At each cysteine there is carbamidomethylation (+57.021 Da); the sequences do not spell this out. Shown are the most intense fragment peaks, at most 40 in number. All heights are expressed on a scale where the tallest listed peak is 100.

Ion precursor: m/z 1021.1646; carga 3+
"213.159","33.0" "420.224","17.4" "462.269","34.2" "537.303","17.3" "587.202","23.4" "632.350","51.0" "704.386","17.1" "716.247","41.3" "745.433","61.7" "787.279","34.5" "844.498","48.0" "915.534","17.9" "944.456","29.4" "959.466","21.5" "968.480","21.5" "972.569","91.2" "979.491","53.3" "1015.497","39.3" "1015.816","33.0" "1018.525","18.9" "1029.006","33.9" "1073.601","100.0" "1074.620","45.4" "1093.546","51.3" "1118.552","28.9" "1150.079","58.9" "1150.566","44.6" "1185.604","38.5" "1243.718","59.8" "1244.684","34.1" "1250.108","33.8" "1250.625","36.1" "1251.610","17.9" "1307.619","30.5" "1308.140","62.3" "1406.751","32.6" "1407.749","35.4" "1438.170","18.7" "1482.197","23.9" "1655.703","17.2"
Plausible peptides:
#1 VSNFDEALEVANNTEYGLTGAVITNNRK + a sodium ion in place of a proton (+21.982 Da) (site open) 90%
Protein match: 1-pyrroline-5-carboxylate dehydrogenase (rocA, A0ABM5M4L2)
Species: Bacillus atrophaeus
Assignments:
213.159,internal VI
537.303,y10++
632.350,y5
745.433,y6
844.498,y7
915.534,y8
968.480,y18++
972.569,y9
1015.497,prec-NH3+++
1073.601,y10
1093.546,y20++
1150.079,y21++
1185.604,y22++
1243.718,y12
1250.108,y23++
1307.619,y24++
1406.751,y13
1407.749,y13 M+1
1438.170,y26++
1655.703,b15

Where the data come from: The sample was taken from Bacillus atrophaeus ATCC 9372. The sample: strain: ATCC 9372; material: spores; extract: SDS-PAGE single band, trypsin digest. The protein sample was treated with trypsin for digestion. Spectra from Q Exactive HF.